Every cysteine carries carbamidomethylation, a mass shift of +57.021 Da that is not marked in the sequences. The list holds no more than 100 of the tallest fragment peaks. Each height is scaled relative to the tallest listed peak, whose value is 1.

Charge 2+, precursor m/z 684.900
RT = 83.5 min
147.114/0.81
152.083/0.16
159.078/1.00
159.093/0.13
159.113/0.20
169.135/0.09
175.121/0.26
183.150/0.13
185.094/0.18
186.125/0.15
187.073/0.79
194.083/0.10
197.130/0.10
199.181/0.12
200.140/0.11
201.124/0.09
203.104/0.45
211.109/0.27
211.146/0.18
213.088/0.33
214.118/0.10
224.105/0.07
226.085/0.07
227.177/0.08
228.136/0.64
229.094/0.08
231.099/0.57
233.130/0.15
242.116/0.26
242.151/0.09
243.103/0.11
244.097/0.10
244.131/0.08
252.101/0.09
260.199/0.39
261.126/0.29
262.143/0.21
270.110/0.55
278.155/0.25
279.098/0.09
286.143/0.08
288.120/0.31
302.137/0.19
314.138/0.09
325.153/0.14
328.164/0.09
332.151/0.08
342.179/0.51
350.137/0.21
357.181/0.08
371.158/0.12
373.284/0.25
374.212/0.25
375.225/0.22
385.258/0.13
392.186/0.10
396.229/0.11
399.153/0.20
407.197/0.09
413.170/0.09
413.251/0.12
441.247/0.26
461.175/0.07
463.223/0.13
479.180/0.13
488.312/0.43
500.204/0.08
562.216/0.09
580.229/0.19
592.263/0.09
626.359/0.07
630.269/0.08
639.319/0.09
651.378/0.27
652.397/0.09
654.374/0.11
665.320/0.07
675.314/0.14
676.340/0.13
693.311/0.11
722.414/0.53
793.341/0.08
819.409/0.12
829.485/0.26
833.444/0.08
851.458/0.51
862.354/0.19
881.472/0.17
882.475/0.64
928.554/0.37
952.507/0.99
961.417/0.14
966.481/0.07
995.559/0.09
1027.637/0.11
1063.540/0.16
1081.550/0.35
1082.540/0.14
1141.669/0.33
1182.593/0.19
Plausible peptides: {"VQNVVNNLIIDK": "99%"}
Chemical formula: C60H105N17O19
Bond coverage: 8 of 11
Precursor neutral mass: 1367.785 Da
Peptide ends: one end was not made by the enzyme
Labelled peaks: 147.114 y1, 262.143 y2, 375.225 y3, 488.312 y4, 829.485 y7, 928.554 y8, 1141.669 y10, 228.136 b2, 342.179 b3, 441.247 b4, 244.131 y2-H2O, 626.359 y11-H2O^2, 211.109 b2-NH3, 325.153 b3-NH3, 200.140 a2, 413.251 a4, 328.164 VNN internal

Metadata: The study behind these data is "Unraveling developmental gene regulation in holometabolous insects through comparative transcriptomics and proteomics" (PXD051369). Taxonomy: Bombyx mori. Sample conditions: material: whole animal; time: egg, freshly laid (white); stage: egg. Proteins were cut into peptides with trypsin. The instrument in this experiment was Orbitrap Exploris 480; ions were fragmented by HCD.